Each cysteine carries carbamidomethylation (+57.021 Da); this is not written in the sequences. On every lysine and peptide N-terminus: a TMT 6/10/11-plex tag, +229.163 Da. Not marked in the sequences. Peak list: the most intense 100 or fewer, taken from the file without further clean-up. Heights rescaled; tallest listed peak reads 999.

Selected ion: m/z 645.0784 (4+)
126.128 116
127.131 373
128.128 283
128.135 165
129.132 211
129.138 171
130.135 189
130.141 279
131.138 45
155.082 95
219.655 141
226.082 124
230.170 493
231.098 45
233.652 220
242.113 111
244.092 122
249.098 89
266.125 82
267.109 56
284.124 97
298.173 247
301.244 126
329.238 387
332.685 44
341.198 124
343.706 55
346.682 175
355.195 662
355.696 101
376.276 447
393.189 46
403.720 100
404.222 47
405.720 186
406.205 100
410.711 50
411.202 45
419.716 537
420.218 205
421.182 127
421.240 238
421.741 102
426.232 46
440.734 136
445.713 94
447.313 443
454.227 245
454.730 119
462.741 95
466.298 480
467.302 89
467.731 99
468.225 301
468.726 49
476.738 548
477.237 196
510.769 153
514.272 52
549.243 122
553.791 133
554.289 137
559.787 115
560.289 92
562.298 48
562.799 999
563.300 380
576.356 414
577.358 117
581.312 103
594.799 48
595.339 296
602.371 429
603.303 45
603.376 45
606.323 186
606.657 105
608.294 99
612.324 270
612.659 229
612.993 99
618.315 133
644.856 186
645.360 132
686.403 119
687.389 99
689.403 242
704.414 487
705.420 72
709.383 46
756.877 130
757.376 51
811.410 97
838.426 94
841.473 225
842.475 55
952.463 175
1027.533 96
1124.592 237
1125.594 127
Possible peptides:
1. VHENENIGTTEPGEHQEAK, firm
Elemental formula: C103[13C]8H175N29[15N]2O39
Precursor error: -1.1 ppm
Matched intensity: 76%
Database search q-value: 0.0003
Protein: SPARC-like protein 1 (SPARCL1, Q14515)
Protein positions: 390-408
Neutral mass: 2576.284 Da
Order taken from the database: G8-E11, G13-E14
Labelled peaks: 562.799 y8++, 355.195 b4++, 476.738 b6++, 419.716 b5++, 230.170 cleaved tag, 704.414 y4, 466.298 b2, 376.276 y1, 447.313 y2, 576.356 y3, 329.238 b1, 563.300 y8++ 13C, 127.131 reporter ion, 468.225 b6-NH3++, 595.339 b3, 128.128 reporter ion, 130.141 reporter ion, 298.173 b3++, 421.240 y5++, 1124.592 y8, 841.473 y5, 233.652 b2++, 129.132 reporter ion, 420.218 b5++ 13C, 477.237 b6++ 13C, 130.135 reporter ion, 346.682 b4-NH3++, 952.463 b6, 129.138 reporter ion, 128.135 reporter ion, 554.289 y8-NH3++, 553.791 y8-H2O++, 618.315 y9-H2O++, 756.877 y12++, 421.182 int(PGEH), 1125.594 y8 13C, 301.244 a1, 226.082 int(EN-H2O), 244.092 int(EN), 549.243 int(PGEHQ), 686.403 y4-H2O, 577.358 y3 13C, 126.128 reporter ion, 421.741 y5++ 13C, 355.696 b4++ 13C, 687.389 y4-NH3, 467.731 b6-H2O++, 284.124 int(EPG), 1027.533 y7, 155.082 int(PG), 838.426 b5, 249.098 int(HE-H2O), 467.302 b2 13C, 266.125 int(HQ), 705.420 y4 13C, 267.109 int(HE), 842.475 y5 13C, 343.706 y4-H2O++, 514.272 y7++, 757.376 y12++ 13C, 410.711 b5-H2O++, 468.726 b6-NH3++ 13C, 709.383 b4, 411.202 b5-NH3++, 131.138 reporter ion, 231.098 int(TE), 603.303 b9-H2O++

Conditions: Species sampled: Homo sapiens. Sample conditions: material: lung tissue; clinical group: never-smoker lung adenocarcinoma without EGFR or ALK alteration; extract: tryptic peptides, high-pH reversed-phase fraction, global proteome; fraction: 5. Proteins were proteolysed with trypsin. For these measurements the instrument was Q Exactive and fragmentation was done by HCD.